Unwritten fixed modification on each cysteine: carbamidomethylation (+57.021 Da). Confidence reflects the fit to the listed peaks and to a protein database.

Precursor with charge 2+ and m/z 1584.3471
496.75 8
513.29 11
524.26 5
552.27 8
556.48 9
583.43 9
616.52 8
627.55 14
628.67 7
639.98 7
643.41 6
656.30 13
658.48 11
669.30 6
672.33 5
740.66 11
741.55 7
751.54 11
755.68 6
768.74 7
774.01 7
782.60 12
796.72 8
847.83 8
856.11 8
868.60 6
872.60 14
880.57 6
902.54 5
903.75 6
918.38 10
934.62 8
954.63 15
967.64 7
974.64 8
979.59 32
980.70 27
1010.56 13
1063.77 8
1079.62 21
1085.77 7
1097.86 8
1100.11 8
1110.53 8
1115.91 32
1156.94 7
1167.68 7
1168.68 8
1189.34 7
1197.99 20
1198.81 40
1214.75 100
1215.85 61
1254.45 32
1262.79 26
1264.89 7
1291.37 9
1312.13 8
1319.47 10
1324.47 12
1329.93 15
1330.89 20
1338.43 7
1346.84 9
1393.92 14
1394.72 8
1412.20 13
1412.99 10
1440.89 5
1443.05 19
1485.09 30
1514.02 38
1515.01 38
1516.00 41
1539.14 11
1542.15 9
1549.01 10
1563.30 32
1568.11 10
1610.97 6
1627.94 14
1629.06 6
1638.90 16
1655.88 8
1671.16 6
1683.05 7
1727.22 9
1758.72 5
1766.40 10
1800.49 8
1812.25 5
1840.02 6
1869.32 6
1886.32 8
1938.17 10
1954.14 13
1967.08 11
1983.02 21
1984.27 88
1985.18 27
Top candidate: TVALFIEPISNPQMIAIDVK[+8.0142]PYYQLCK[+8.0142] - probable
PTMs: a heavy SILAC label on K20 and a heavy SILAC label on K27 | Mass error: +0.5 ppm | Bonds covered: 11 of 26 | Organism: Staphylococcus aureus | Neutral mass: 3166.680 Da
Assigned peaks:
y9: 1214.75
y9 M+1: 1215.85
y12: 1514.02
y12 M+1: 1515.01
y7: 979.59
y8: 1115.91
y16: 1983.02
y20++: 1197.99
y11: 1443.05
y10: 1329.93
b13-NH3: 1393.92
b6-H2O: 627.55
b18: 1954.14
y4: 556.48
b14: 1542.15
y8-H2O: 1097.86
y15: 1886.32
b11-NH3: 1168.68
b12-H2O: 1264.89
b6-H2O M+1: 628.67
b11-H2O: 1167.68

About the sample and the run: The biological material was derived from Staphylococcus aureus subsp. aureus str. Newman. Experimental condition: strain: Newman; material: cells; medium: chemically defined medium without methionine; treatment: methionine addition after methionine deprivation; dose: 10 mM methionine. Protein cleavage by trypsin. The fragment scans are low resolution (about ±0.5 m/z).